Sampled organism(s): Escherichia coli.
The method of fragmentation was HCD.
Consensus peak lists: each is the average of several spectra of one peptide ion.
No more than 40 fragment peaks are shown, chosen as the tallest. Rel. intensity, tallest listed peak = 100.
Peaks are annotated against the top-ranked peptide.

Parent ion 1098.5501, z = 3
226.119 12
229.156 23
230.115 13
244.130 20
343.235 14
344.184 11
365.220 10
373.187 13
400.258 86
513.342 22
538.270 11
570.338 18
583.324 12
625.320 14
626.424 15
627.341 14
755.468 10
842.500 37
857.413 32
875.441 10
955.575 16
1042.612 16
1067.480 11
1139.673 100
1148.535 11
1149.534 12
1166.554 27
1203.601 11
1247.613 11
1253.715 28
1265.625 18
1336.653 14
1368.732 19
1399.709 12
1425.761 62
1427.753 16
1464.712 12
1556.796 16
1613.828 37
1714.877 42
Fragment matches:
mz,ion
343.235,y3
400.258,y4
513.342,y5
626.424,y6
755.468,y7
842.500,y8
955.575,y9
1042.612,y10
1139.673,y11
570.338,y11++
1253.715,y12
1368.732,y13
1425.761,y14
244.130,b3
538.270,b5
1067.480,b11
1166.554,b12
1265.625,b13
1336.653,b14
1464.712,b15
229.156,y2-NH3
857.413,y17-NH3++
226.119,b3-H2O
373.187,b4-H2O
1148.535,b12-H2O
1149.534,b12-NH3
1247.613,b13-H2O
627.341,internal PSLSEL
Proposed peptides: {"GVSFFN(deam)SVGGNVVAQVTGM(ox)GDNPSLSELIGPVK": "55%", "GVSFFNSVGGN(deam)VVAQVTGM(ox)GDNPSLSELIGPVK": "45%"}
Protein match: ATP synthase gamma chain (atpG, P0ABA6); Organism: Escherichia coli